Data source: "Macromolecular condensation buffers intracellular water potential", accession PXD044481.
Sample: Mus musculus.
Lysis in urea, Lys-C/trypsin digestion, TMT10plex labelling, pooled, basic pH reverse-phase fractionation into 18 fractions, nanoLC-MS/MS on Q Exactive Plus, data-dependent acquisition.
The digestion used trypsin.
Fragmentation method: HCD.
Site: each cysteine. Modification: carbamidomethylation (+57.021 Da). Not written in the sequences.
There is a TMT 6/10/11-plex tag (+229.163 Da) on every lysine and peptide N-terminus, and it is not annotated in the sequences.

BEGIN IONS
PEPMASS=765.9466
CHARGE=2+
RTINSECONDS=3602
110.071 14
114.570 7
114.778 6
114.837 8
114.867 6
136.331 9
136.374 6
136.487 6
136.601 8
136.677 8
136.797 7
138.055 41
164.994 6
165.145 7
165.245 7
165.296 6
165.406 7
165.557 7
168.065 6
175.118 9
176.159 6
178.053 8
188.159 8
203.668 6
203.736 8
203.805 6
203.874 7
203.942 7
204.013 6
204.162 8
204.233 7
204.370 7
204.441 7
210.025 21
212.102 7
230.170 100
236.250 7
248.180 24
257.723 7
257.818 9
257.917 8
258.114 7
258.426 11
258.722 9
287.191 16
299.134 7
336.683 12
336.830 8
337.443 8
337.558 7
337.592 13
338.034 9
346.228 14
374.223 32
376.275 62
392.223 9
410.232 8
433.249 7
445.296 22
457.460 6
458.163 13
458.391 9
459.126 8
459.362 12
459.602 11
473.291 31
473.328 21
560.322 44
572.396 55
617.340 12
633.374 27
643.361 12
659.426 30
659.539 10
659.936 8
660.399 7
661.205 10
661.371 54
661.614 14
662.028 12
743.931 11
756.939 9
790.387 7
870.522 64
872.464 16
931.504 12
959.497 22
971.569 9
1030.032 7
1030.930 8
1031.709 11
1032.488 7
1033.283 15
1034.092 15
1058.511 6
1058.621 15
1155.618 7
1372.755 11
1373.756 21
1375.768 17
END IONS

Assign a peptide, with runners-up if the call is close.
GSVSTPNSPVK
Match confidence: confident
Alternatives: nothing close

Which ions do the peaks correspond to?
ion	m/z
y(1)	376.275
y(3)	572.396
y(4)	659.426
y(6)	870.522
y(7)	971.569
b(1)	287.191
b(2)	374.223
b(3)	473.291
b(4)	560.322
b(5)	661.371
b(7)	872.464
b(8)	959.497
b(10)	1155.618
b(5)-H2O	643.361
a(2)	346.228
a(3)	445.296
a(5)	633.374
a(8)	931.504
parent-H2O++	756.939
internal PNS	299.134
intact tag	230.170

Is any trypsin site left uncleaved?
Zero.

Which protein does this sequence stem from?
Tetratricopeptide repeat protein 28 (Ttc28, Q80XJ3), residues 2095 to 2105.